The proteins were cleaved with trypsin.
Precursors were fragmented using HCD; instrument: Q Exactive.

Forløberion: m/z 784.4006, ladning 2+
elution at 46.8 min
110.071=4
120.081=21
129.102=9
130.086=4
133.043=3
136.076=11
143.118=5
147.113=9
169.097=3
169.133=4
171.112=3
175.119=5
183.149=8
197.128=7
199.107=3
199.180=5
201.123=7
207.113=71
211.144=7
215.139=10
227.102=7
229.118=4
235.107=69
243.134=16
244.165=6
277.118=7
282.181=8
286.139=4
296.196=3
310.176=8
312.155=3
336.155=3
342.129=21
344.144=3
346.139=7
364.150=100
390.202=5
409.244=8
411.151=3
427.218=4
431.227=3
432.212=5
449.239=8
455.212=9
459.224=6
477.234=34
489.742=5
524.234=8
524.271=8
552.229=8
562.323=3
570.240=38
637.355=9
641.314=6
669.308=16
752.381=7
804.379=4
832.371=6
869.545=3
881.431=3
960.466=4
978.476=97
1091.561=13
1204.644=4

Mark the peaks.
| m/z | ion |
|---|---|
| 147.113 | y1 +K |
| 310.176 | y2 +Y |
| 409.244 | y3 +V |
| 524.271 | y4 +D |
| 637.355 | y5 +L |
| 752.381 | y6 +D |
| 881.431 | y7 +E |
| 978.476 | y8 +P |
| 489.742 | y8²⁺ |
| 1091.561 | y9 +I |
| 1204.644 | y10 +L |
| 235.107 | b2 +SF |
| 364.150 | b3 +E |
| 477.234 | b4 +L |
| 129.102 | y1-H2O |
| 130.086 | y1-NH3 |
| 432.212 | y7-H2O²⁺ |
| 960.466 | y8-H2O |
| 346.139 | b3-H2O |
| 459.224 | b4-H2O |
| 207.113 | a2 |
| 336.155 | a3 |
| 449.239 | a4 |
| 183.149 | int. IP-CO |
| 199.107 | int. PE-CO |
| 201.123 | int. DL-CO |
| 211.144 | int. IP |
| 215.139 | int. EL-CO |
| 227.102 | int. PE |
| 229.118 | int. DL |
| 243.134 | int. EL |
| 277.118 | int. FE |
| 342.129 | int. PED |
| 344.144 | int. DLD |
| 390.202 | int. FEL |
| 455.212 | int. IPED |
| 570.240 | int. PEDLD |
| 669.308 | int. PEDLDV |
| 120.081 | imm. F |
| 136.076 | imm. Y |

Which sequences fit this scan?
SFELIPEDLDVYK
ID confidence: 99%